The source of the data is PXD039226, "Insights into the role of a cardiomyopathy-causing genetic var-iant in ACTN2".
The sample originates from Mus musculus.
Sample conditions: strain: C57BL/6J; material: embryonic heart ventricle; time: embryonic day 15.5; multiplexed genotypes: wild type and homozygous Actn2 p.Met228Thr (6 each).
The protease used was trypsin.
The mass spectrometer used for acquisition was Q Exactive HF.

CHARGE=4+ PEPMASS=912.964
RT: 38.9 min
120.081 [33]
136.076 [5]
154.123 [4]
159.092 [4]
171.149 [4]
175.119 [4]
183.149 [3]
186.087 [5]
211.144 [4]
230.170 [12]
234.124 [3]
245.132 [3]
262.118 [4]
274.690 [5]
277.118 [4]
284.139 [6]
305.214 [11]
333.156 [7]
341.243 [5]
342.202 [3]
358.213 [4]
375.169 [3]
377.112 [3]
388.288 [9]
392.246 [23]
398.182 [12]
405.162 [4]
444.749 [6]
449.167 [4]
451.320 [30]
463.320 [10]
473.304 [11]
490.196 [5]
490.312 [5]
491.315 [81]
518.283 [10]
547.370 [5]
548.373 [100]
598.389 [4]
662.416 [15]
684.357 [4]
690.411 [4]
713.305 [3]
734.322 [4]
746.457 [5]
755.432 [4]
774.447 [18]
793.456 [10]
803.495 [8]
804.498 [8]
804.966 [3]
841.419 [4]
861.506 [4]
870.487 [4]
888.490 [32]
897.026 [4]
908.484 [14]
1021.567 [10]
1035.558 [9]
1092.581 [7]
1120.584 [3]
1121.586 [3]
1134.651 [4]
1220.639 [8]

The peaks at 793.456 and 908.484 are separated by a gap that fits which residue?
The residue mass of aspartate (D) is 115.027, which matches the gap of 115.028.

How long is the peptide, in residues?
The peptide has 26 residues.

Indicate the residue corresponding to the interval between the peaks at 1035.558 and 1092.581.
The observed gap, 57.023, agrees with the residue mass of glycine (G), 57.021.

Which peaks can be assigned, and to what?
y1 +K(+304.21) = 451.320, y2 +P = 548.373, y2^2 = 274.690, y3 +N = 662.416, y4 +M = 793.456, y5 +D = 908.484, y6 +L = 1021.567, y7 +L = 1134.651, b1 +(+304.21)-S = 392.246, b2 +V = 491.315, b4 +PW = 774.447, b5 +N = 888.490, b6 +F = 1035.558, b7 +G = 1092.581, b8 +Q = 1220.639, b2-H2O = 473.304, b5-H2O = 870.487, a2 = 463.320, a4 = 746.457, internal-GQ = 186.087, internal-NF-CO = 234.124, internal-LM = 245.132, internal-NF = 262.118, internal-FE = 277.118, internal-PW = 284.139, internal-FGQ = 333.156, internal-ILD = 342.202, internal-TC(+57.02)L = 375.169, internal-DTC(+57.02) = 377.112, internal-PWN = 398.182, internal-C(+57.02)LM = 405.162, internal-FEDG = 449.167, internal-LDTC(+57.02) = 490.196, F immonium = 120.081, W immonium = 159.092, tag ion = 305.214

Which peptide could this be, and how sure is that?
(+304.21)-SVPWNFGQFEDGILDTC(+57.02)LMLLDMNPK(+304.21) (99%)

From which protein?
Protein-glutamine gamma-glutamyltransferase 2 (Tgm2, P21981), residues 177 to 202.

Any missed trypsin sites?
Zero.

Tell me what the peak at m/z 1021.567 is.
At m/z 1021.567 the ion is y6, which denotes the last 6 residues (LDMNPK), charge 1+.